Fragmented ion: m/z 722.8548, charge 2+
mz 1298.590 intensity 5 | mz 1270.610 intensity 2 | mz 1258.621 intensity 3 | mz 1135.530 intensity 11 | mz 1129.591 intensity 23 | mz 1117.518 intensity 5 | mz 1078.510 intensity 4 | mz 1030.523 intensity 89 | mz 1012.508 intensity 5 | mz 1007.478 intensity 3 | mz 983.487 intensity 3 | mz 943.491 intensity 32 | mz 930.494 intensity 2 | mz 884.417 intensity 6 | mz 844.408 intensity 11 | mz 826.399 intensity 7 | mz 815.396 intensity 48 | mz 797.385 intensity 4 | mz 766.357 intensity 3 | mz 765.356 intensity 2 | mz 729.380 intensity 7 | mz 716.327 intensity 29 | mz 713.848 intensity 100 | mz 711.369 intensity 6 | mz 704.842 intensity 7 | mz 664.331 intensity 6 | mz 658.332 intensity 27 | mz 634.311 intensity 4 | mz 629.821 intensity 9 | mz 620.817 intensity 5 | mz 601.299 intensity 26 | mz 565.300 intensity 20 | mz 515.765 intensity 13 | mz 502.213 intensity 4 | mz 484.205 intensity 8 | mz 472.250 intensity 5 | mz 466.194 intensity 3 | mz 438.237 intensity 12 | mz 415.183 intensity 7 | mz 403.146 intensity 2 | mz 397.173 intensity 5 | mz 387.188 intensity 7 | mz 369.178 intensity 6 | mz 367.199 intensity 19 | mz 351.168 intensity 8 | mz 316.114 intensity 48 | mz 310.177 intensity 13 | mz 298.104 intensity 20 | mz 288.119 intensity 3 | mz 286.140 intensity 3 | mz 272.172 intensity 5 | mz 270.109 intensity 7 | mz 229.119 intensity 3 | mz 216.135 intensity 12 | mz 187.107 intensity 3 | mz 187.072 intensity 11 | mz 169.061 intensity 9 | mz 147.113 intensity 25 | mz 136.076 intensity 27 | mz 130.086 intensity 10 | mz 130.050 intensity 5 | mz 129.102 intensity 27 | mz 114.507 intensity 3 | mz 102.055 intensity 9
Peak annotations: 147.11 (y1 +K), 310.18 (y2 +Y), 367.20 (y3 +G), 438.24 (y4 +A), 601.30 (y5 +Y), 716.33 (y6 +D), 815.40 (y7 +V), 943.49 (y8 +K), 472.25 (y8 2+), 1030.52 (y9 +S), 515.77 (y9 2+), 1129.59 (y10 +V), 565.30 (y10 2+), 629.82 (y11 2+ +E), 658.33 (y12 2+ +G), 187.07 (b2 +EG), 316.11 (b3 +E), 415.18 (b4 +V), 502.21 (b5 +S), 729.38 (b7 +KV), 844.41 (b8 +D), 1007.48 (b9 +Y), 1078.51 (b10 +A), 1135.53 (b11 +G), 1298.59 (b12 +Y), 129.10 (y1-H2O), 130.09 (y1-NH3), 797.39 (y7-H2O), 1012.51 (y9-H2O), 620.82 (y11-H2O 2+), 169.06 (b2-H2O), 298.10 (b3-H2O), 397.17 (b4-H2O), 484.21 (b5-H2O), 711.37 (b7-H2O), 826.40 (b8-H2O), 1117.52 (b11-H2O), 102.06 (a1), 288.12 (a3), 387.19 (a4), 713.85 (precursor-H2O 2+), 187.11 (int. VS), 216.14 (int. SK), 229.12 (int. EV), 286.14 (int. GEV), 136.08 (imm Y)
Top hit: EGEVSKVDYAGYK (confident, 99%)
Mods: none
Chemical formula: C64H97N15O23
Monoisotopic mass: 1443.6882 Da
Precursor error: +4.8 ppm
Intensity explained: 91%
Backbone bonds with an ion: 12 of 12
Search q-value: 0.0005
From protein: Large ribosomal subunit protein uL24 (rpl24, Q6LXE2)
Protein positions: 64-76
Organism: Methanococcus maripaludis
Measured neutral mass: 1443.695 Da

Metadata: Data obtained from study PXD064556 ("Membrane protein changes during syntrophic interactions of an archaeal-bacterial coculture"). Species in the dataset: Nitratidesulfovibrio vulgaris str. Hildenborough and Methanococcus maripaludis S2. Sample details: treatment: monoculture; material: whole cells; medium: CCMA medium, anaerobic, 37 °C; time: stationary phase. Proteins were digested with trypsin. Recorded with HCD fragmentation (instrument: Orbitrap Exploris 480).